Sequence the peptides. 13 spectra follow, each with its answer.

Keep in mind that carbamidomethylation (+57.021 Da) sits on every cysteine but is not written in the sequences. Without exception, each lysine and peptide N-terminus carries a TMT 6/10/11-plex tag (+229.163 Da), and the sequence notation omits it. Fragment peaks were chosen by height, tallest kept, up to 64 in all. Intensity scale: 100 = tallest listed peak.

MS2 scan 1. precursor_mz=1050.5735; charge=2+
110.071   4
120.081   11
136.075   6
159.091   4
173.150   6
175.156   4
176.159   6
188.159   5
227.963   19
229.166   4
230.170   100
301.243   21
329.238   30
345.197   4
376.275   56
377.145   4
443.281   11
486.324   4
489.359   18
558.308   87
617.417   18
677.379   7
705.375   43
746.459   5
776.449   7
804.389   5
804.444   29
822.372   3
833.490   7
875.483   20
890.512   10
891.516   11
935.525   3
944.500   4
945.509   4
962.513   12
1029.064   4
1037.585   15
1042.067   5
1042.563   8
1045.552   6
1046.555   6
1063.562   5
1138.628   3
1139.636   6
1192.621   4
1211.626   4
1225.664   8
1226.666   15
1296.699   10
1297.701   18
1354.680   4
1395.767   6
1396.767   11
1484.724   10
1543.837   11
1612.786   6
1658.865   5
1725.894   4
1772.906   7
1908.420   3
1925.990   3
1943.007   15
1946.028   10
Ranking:
* VNDFVASTFGSEQLK (0.99)
Peak annotations: 120.081 Imm-F; 230.170 tag ion; 301.243 a1; 329.238 b1; 376.275 y1; 377.145 internal NDF; 443.281 b2; 489.359 y2; 558.308 b3; 617.417 y3; 677.379 a4; 705.375 b4; 746.459 y4; 776.449 a5; 804.444 b5; 833.490 y5; 875.483 b6; 890.512 y6; 891.516 y6 13C; 944.500 b7-H2O; 945.509 b7-H2O 13C; 962.513 b7; 1037.585 y7; 1045.552 b8-H2O; 1046.555 b8-H2O 13C; 1063.562 b8; 1138.628 y8; 1192.621 b9-H2O; 1225.664 y9; 1296.699 y10; 1354.680 b11; 1395.767 y11; 1396.767 y11 13C

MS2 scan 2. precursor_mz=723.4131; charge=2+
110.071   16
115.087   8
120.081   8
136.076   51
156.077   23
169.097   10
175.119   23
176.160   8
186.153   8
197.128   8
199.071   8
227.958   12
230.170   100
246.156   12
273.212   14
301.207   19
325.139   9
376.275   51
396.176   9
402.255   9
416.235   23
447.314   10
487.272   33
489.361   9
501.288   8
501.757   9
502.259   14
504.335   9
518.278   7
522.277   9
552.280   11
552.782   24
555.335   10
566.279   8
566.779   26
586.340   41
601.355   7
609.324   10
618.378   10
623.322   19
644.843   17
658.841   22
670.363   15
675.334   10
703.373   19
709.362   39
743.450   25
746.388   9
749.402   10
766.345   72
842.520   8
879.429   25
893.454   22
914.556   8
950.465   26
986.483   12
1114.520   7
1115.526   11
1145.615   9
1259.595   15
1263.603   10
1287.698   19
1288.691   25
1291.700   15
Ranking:
* ATLLDVTQEAR (0.90)
Peak annotations: 175.119 y1; 230.170 tag ion; 246.156 y2; 273.212 a1; 301.207 b1; 402.255 b2; 703.373 y6; 743.450 b5; 842.520 b6; 1145.615 y10

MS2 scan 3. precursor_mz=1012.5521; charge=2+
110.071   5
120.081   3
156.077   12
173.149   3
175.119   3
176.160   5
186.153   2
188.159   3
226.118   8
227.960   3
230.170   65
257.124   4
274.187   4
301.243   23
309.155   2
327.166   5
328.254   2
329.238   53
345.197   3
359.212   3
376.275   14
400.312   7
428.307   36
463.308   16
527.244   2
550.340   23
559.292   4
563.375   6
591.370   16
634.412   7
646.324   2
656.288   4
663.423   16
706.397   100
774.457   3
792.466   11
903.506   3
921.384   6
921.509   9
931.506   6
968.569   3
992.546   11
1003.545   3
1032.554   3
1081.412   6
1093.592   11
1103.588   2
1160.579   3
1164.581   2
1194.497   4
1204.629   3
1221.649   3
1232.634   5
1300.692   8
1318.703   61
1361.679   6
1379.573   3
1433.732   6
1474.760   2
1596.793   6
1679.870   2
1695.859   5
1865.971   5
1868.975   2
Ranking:
* VVYDPQTAEELSSK (0.99)
Peak annotations: 226.118 internal PQ; 230.170 tag ion; 301.243 a1; 309.155 internal PQT-H2O; 327.166 internal PQT; 329.238 b1; 376.275 y1; 400.312 a2; 428.307 b2; 463.308 y2; 527.244 internal PQTAE; 550.340 y3; 563.375 a3; 591.370 b3; 656.288 internal PQTAEE; 663.423 y4; 706.397 b4; 774.457 y5-H2O; 792.466 y5; 903.506 y6-H2O; 921.509 y6; 931.506 b6; 992.546 y7; 1003.545 parent-H2O^2+; 1032.554 b7; 1093.592 y8; 1103.588 b8; 1204.629 y9-NH3; 1221.649 y9; 1232.634 b9; 1300.692 y10-H2O; 1318.703 y10; 1361.679 b10; 1433.732 y11; 1474.760 b11; 1596.793 y12; 1695.859 y13

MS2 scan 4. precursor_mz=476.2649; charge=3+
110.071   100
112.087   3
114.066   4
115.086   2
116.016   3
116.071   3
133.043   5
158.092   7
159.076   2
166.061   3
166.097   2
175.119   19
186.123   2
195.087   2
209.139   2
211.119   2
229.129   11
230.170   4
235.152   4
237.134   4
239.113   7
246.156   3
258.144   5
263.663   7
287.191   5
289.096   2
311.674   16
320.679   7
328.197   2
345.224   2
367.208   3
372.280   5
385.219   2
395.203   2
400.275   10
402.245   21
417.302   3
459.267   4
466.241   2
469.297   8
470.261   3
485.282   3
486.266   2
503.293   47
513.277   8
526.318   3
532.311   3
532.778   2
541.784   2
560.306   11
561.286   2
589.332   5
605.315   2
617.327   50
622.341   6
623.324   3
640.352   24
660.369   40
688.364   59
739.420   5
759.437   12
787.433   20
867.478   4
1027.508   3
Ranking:
* GLCGAVHTGVAR (0.99)
Peak annotations: 110.071 Imm-H; 112.087 Imm-R-NH3; 133.043 Imm-C(cam); 158.092 y1-NH3; 159.076 internal TG; 175.119 y1; 209.139 internal VH-CO; 211.119 internal HT-CO; 229.129 y2-NH3; 230.170 tag ion; 237.134 internal VH; 239.113 internal HT; 246.156 y2; 258.144 internal TGV; 287.191 b1; 289.096 internal CGA; 311.674 y6-H2O^2+; 320.679 y6^2+; 328.197 y3-NH3; 345.224 y3; 372.280 a2; 385.219 y4-NH3; 395.203 internal VHTG; 400.275 b2; 402.245 y4; 470.261 parent-H2O^3+; 485.282 y5-H2O; 486.266 y5-NH3; 503.293 y5; 513.277 b8^2+; 532.311 a3; 532.778 b9-H2O^2+; 541.784 b9^2+; 560.306 b3; 589.332 a4; 617.327 b4; 622.341 y6-H2O; 623.324 y6-NH3; 640.352 y6; 660.369 a5; 688.364 b5; 739.420 y7; 759.437 a6; 787.433 b6; 867.478 y9; 1027.508 y10

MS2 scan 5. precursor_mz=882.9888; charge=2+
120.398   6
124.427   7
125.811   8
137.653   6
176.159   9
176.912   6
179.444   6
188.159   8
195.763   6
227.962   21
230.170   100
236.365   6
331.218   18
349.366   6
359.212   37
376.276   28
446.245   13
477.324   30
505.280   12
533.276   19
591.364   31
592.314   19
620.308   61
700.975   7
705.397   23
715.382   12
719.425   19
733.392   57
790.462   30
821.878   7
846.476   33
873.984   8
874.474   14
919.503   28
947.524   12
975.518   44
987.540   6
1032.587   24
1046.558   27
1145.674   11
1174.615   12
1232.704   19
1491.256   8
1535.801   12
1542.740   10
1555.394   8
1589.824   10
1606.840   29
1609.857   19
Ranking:
* ESSSIIEAQNTK (0.99)
Peak annotations: 230.170 tag ion; 331.218 a1; 359.212 b1; 376.276 y1; 446.245 b2; 477.324 y2; 505.280 a3; 533.276 b3; 591.364 y3; 592.314 a4; 620.308 b4; 705.397 a5; 715.382 b5-H2O; 719.425 y4; 733.392 b5; 790.462 y5; 846.476 b6; 873.984 parent-H2O^2+; 874.474 parent-NH3^2+; 919.503 y6; 947.524 a7; 975.518 b7; 1032.587 y7; 1046.558 b8; 1145.674 y8; 1174.615 b9; 1232.704 y9

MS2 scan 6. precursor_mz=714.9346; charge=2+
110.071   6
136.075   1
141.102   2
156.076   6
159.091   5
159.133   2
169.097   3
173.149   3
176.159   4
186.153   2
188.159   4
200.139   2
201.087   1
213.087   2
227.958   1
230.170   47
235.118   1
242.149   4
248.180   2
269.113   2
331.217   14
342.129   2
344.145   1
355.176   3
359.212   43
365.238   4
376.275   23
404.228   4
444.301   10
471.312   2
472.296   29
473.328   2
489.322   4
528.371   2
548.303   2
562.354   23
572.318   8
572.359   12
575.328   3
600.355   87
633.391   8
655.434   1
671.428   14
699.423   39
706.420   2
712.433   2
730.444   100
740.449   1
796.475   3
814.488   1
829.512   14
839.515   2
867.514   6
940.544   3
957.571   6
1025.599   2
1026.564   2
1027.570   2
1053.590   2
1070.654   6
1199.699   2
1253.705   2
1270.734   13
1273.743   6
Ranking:
* EIQVPAWK (0.99)
Peak annotations: 141.102 internal PA-CO; 159.091 Imm-W; 169.097 internal PA; 230.170 tag ion; 242.149 internal IQ; 331.217 a1; 355.176 internal PAW; 359.212 b1; 376.275 y1; 444.301 a2; 472.296 b2; 562.354 y2; 572.359 a3; 600.355 b3; 633.391 y3; 671.428 a4; 699.423 b4; 706.420 parent-NH3^2+; 712.433 y4-H2O; 730.444 y4; 796.475 b5; 829.512 y5; 839.515 a6; 867.514 b6; 940.544 y6-NH3; 957.571 y6; 1025.599 a7; 1053.590 b7; 1070.654 y7

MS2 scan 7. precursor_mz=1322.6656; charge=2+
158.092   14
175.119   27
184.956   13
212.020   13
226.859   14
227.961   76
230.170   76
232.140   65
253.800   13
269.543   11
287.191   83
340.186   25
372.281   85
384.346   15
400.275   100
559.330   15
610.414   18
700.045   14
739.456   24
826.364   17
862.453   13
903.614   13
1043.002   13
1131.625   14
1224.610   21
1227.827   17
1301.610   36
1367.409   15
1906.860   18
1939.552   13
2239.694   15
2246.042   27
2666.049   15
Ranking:
* GIPIEASFSPDSQFIFSGSTDGR (0.90)
Peak annotations: 158.092 y1-NH3; 175.119 y1; 230.170 tag ion; 232.140 y2; 287.191 b1; 340.186 internal PIE; 372.281 a2; 400.275 b2; 610.414 b4; 739.456 b5; 826.364 y8; 1131.625 b9; 1301.610 y12

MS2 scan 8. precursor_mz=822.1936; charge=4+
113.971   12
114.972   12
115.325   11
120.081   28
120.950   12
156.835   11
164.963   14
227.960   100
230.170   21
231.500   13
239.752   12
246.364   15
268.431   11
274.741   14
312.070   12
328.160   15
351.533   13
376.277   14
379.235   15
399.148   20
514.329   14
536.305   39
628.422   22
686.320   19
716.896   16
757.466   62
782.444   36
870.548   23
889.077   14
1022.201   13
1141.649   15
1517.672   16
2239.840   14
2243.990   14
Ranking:
* ATILEIVGDLPDADMAPPENVLFVCK (0.90)
Peak annotations: 120.081 Imm-F; 230.170 tag ion; 376.277 y1; 399.148 internal PDAD; 536.305 y2; 628.422 b4; 757.466 b5; 782.444 y4; 870.548 b6

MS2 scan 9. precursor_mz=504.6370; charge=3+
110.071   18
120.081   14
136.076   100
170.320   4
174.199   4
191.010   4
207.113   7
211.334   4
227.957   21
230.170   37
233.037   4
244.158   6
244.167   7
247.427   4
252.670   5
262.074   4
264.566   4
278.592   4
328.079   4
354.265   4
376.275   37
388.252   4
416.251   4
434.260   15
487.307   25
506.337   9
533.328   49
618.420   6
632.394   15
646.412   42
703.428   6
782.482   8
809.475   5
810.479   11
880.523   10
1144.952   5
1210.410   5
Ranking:
* FGVIYAGAQK (0.99)
Peak annotations: 120.081 Imm-F; 136.076 Imm-Y; 230.170 tag ion; 244.158 y2-NH3^2+; 252.670 y2^2+; 376.275 y1; 416.251 b2-H2O; 434.260 b2; 487.307 y2-NH3; 533.328 b3; 618.420 a4; 632.394 y4; 646.412 b4; 703.428 y5; 809.475 b5

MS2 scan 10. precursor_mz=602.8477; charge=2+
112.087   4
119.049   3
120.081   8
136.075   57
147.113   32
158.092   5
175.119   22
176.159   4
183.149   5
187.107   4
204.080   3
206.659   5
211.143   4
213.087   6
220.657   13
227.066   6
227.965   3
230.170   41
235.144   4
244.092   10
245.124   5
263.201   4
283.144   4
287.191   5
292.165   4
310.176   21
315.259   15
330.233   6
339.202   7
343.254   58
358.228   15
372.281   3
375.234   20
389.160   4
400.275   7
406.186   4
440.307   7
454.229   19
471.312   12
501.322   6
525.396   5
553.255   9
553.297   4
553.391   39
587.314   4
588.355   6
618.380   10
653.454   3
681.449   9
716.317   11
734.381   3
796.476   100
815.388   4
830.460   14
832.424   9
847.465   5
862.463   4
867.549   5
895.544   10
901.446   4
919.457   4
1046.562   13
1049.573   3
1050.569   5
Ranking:
* QIFPDISR (0.99)
Peak annotations: 112.087 Imm-R-NH3; 120.081 Imm-F; 158.092 y1-NH3; 175.119 y1; 230.170 tag ion; 245.124 y2-NH3; 330.233 a1; 358.228 b1; 375.234 y3; 471.312 b2; 587.314 y5; 618.380 b3; 734.381 y6; 830.460 b5; 847.465 y7

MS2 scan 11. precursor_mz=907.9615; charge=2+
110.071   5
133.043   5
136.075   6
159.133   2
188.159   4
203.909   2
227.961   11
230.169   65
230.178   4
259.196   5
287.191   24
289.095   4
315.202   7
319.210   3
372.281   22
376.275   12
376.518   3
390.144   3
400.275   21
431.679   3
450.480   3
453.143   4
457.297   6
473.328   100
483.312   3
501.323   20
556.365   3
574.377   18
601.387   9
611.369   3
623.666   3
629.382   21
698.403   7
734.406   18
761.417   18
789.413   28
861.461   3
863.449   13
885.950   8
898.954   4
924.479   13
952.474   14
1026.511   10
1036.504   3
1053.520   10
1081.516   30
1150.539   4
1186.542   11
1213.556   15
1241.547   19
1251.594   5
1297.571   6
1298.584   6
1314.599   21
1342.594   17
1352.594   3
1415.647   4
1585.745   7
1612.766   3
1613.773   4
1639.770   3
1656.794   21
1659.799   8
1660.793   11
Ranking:
* GLTQCYECTPK (0.99)
Peak annotations: 133.043 Imm-C(cam); 136.075 Imm-Y; 230.169 tag ion; 259.196 a1; 287.191 b1; 289.095 internal QC; 372.281 a2; 376.275 y1; 390.144 internal TQC; 400.275 b2; 453.143 internal CYE; 473.328 y2; 483.312 b3-H2O; 501.323 b3; 556.365 y3-H2O; 574.377 y3; 601.387 a4; 611.369 b4-H2O; 629.382 b4; 734.406 y4; 761.417 a5; 789.413 b5; 863.449 y5; 898.954 parent-H2O^2+; 924.479 a6; 952.474 b6; 1026.511 y6; 1053.520 a7; 1081.516 b7; 1186.542 y7; 1213.556 a8; 1241.547 b8; 1297.571 y8-NH3; 1298.584 y8-NH3 13C; 1314.599 y8; 1342.594 b9; 1415.647 y9

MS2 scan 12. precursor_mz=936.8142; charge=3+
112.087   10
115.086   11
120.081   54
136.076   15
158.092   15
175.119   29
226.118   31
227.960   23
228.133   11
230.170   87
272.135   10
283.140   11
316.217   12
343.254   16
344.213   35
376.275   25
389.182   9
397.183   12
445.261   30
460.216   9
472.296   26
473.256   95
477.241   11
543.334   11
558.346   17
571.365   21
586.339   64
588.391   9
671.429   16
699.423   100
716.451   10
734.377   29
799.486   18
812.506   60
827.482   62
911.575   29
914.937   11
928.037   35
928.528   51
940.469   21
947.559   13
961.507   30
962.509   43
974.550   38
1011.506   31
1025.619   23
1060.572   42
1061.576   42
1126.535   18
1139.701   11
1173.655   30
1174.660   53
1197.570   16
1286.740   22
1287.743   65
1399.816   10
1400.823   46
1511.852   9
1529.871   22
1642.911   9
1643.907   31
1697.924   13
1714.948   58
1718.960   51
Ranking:
* LEVQQFPQGNIQADAPYQFMVR (0.99)
Peak annotations: 112.087 Imm-R-NH3; 120.081 Imm-F; 136.076 Imm-Y; 158.092 y1-NH3; 175.119 y1; 230.170 tag ion; 283.140 internal PQG; 343.254 b1; 389.182 internal PYQ; 397.183 internal PQGN; 460.216 internal APYQ; 472.296 b2; 571.365 b3; 671.429 a4; 699.423 b4; 799.486 a5; 827.482 b5; 940.469 y7; 974.550 b6; 1011.506 y8; 1126.535 y9; 1197.570 y10

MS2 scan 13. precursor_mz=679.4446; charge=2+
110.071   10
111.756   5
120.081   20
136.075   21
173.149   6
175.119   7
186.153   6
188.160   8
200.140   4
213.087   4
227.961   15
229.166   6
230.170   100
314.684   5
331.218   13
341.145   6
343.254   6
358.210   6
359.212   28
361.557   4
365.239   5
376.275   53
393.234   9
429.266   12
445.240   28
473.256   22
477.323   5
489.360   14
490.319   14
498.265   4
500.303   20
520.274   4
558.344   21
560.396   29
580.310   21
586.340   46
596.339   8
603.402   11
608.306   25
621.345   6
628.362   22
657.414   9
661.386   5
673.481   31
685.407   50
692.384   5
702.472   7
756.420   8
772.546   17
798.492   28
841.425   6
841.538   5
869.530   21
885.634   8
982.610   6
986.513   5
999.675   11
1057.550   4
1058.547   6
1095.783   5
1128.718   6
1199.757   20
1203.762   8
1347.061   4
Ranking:
* ENLVIALK (0.99)
Peak annotations: 230.170 tag ion; 331.218 a1; 359.212 b1; 376.275 y1; 473.256 b2; 489.360 y2; 558.344 a3; 560.396 y3; 586.340 b3; 657.414 a4; 673.481 y4; 685.407 b4; 772.546 y5; 798.492 b5; 841.538 a6; 869.530 b6; 885.634 y6; 982.610 b7; 999.675 y7

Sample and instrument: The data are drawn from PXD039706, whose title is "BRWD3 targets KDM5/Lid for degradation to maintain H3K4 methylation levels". Species sampled: Drosophila melanogaster. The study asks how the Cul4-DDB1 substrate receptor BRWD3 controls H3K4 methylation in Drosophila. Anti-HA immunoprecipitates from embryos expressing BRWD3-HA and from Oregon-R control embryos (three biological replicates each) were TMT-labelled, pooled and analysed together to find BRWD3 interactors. Sample details: material: embryos; time: 18-24 h after egg laying; extract: anti-HA immunoprecipitation; mixed conditions: BRWD3-HA IP and Oregon-R control IP, 3 replicates each. Digestion: trypsin. Measured on Orbitrap Fusion (HCD).